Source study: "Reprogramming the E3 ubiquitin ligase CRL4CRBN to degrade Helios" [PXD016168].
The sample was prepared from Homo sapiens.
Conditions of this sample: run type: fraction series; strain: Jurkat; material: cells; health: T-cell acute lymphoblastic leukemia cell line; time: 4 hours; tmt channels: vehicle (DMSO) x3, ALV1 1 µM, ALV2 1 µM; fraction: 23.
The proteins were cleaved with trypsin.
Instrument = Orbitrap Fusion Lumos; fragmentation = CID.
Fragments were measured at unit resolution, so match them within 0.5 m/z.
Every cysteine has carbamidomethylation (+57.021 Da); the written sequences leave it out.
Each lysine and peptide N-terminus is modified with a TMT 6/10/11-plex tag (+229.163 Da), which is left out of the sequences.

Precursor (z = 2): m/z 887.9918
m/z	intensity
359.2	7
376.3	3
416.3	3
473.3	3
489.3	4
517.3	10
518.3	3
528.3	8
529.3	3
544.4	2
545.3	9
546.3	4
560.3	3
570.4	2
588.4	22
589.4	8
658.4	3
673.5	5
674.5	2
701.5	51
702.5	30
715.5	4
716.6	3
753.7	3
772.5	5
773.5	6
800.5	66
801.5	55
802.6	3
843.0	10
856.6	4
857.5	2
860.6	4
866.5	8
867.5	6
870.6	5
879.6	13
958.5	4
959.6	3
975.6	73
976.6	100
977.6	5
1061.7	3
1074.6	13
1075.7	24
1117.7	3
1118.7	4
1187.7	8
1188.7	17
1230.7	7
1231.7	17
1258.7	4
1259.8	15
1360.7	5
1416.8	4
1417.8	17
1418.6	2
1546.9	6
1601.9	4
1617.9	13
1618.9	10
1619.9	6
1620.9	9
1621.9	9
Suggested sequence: EGTALVPYGLPCIR
Confidence in the match: 99%
PTMs: only the fixed ones
Bond coverage: 9 of 13
Organism: Homo sapiens
Precursor neutral mass: 1773.969 Da
Residues whose order the peaks leave open: P7-Y8, P11-R14
Matched peaks:
359.2	7	b1
376.3	3	unknown
416.3	3	b2
473.3	3	unknown
489.3	4	a3
517.3	10	b3
518.3	3	b3 iso1
528.3	8	y4-NH3
529.3	3	y4-NH3 iso1
544.4	2	unknown
545.3	9	y4
546.3	4	y4 iso1
560.3	3	a4
570.4	2	b4-H2O
588.4	22	b4
589.4	8	b4 iso1
658.4	3	y5
673.5	5	a5
674.5	2	unknown
701.5	51	b5
702.5	30	b5 iso1
715.5	4	y6
716.6	3	unknown
753.7	3	unknown
772.5	5	a6
773.5	6	unknown
800.5	66	b6
801.5	55	unknown
802.6	3	unknown
843.0	10	unknown
856.6	4	unknown
857.5	2	unknown
860.6	4	unknown
866.5	8	unknown
867.5	6	unknown
870.6	5	unknown
879.6	13	unknown
958.5	4	y8-NH3
959.6	3	unknown
975.6	73	y8
976.6	100	unknown
977.6	5	unknown
1061.7	3	unknown
1074.6	13	y9
1075.7	24	unknown
1117.7	3	b9
1118.7	4	unknown
1187.7	8	y10
1188.7	17	unknown
1230.7	7	b10
1231.7	17	unknown
1258.7	4	y11
1259.8	15	unknown
1360.7	5	unknown
1416.8	4	y13
1417.8	17	unknown
1418.6	2	unknown
1546.9	6	unknown
1601.9	4	unknown
1617.9	13	unknown
1618.9	10	unknown
1619.9	6	unknown
1620.9	9	unknown
1621.9	9	unknown